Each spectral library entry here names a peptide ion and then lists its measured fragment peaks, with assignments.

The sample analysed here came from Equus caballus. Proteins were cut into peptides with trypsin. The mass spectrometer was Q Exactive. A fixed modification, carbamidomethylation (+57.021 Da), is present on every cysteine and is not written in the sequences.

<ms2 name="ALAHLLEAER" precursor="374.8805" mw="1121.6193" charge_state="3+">
<m_z>209.103 175.119 730.409 157.134 617.325 322.187 181.108 192.077 504.241 204.134 223.156 157.097 136.087 251.150 166.061 183.149 158.092 450.271 303.203 563.355 147.113 185.092 304.179 185.129 130.086 261.159 486.231 287.006 201.087 211.144 304.160 269.124 358.172 358.211 435.271 227.176 233.165 393.224 186.124 287.135 178.134 173.092 365.229 358.068 712.399 138.066 286.009 164.082 346.224 199.181 340.161 166.086 148.087 173.129 136.076 155.082 581.304 506.308 201.124 219.149 356.070 183.077 314.171 221.128</m_z>
<i>100 72 72 71 62 50 33 31 27 25 21 21 21 20 17 16 16 15 13 12 11 10 9 9 9 8 8 8 7 7 7 7 6 6 6 6 6 6 6 6 6 6 6 6 5 5 5 5 5 5 4 4 4 4 4 4 4 4 4 4 3 3 3 3</i>
<ann>"" "y1" "y6" "a2" "y5" "internal LAH" "" "" "y4" "" "" "" "" "" "" "" "y1-NH3" "" "" "" "" "" "" "b2" "" "" "y4-H2O" "" "" "" "y2" "" "y3-NH3" "" "internal LAHL" "" "" "b4" "" "y2-NH3" "" "" "a4" "" "y6-H2O" "" "" "" "" "" "" "" "" "" "" "" "" "b5" "" "" "" "" "internal LEA" ""</ann>
</ms2>
Probability correct: 0.99

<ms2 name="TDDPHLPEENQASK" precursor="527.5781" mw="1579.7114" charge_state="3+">
<m_z>235.119 902.422 856.464 799.443 171.077 702.390 171.113 189.087 199.108 217.082 251.150 234.145 175.119 155.082 147.113 223.156 207.124 130.086 348.203 574.332 465.173 446.272 1015.506 226.119 166.061 645.368 136.076 258.145 676.325 350.146 1055.558 764.310 227.103 566.222 547.282 238.119 332.109 953.516 216.134 145.097 305.182 805.372 617.242 598.246 332.136 240.134 243.109 437.177 212.103 463.231 244.130 255.146 194.093 199.072 538.226 267.150 884.411 686.382 256.129 153.102 243.146 578.257 540.278 356.146</m_z>
<i>100 49 44 31 31 28 24 23 21 21 20 20 19 18 18 18 17 15 15 15 14 13 13 12 12 12 11 11 11 10 9 9 8 8 7 7 7 7 6 6 6 6 6 6 6 6 6 6 6 5 5 5 5 5 5 4 4 4 4 4 4 4 4 4</i>
<ann>"" "y8" "" "" "" "" "" "a2" "" "b2" "" "y2" "" "" "y1" "" "" "y1-NH3" "internal PHL" "" "internal DDPH" "" "y9" "" "" "" "" "" "y6" "internal DPH" "" "" "" "b5" "y5" "" "b3" "" "y2-H2O" "" "y3" "y7" "" "internal PEENQ" "" "" "" "" "" "internal DPHL" "" "" "" "b2-H2O" "a5" "" "y8-H2O" "" "" "" "" "" "" "internal PEE"</ann>
</ms2>
Probability correct: 0.99

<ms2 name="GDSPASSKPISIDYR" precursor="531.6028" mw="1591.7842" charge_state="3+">
<m_z>338.182 863.463 653.326 216.135 175.119 183.149 274.188 141.102 169.097 173.056 766.403 256.129 238.119 157.097 453.210 198.124 185.092 311.135 471.257 136.076 169.134 157.061 321.156 139.087 145.061 211.144 214.083 325.151 566.293 526.288 173.129 303.165 130.106 167.082 158.093 242.077 569.304 343.161 260.088 197.129 515.293 545.136 413.096 206.093 298.177 342.110 1078.588 846.439 288.203 224.066 199.180 339.132 500.247 341.112 436.182 765.389 649.300 203.139 1236.661 653.398 899.483 307.140 267.145 828.447</m_z>
<i>100 50 23 18 18 15 14 14 12 11 10 10 9 9 9 8 6 6 6 5 5 5 5 5 5 5 4 4 4 4 4 4 4 4 4 4 4 3 3 3 3 3 3 3 3 2 2 2 2 2 2 2 2 2 2 2 2 2 2 2 2 2 2 2</i>
<ann>"y2" "y7" "y5" "internal SK" "y1" "internal PI-CO" "" "internal PA-CO" "internal PA" "b2" "y6" "internal SPA" "internal SPA-H2O" "internal SP-CO" "y3" "internal SK-H2O" "internal SP" "" "internal PASSK" "Y immonium" "" "" "y2-NH3" "" "a2" "internal PI" "" "" "y4" "internal PISID" "" "internal SSK" "" "internal SP-H2O" "y1-NH3" "b3-H2O" "" "internal SPAS" "b3" "" "" "" "" "" "internal PIS" "" "y9" "y7-NH3" "" "" "" "b4-H2O" "" "" "y3-NH3" "" "" "" "y11" "" "" "" "" ""</ann>
</ms2>
Probability correct: 0.99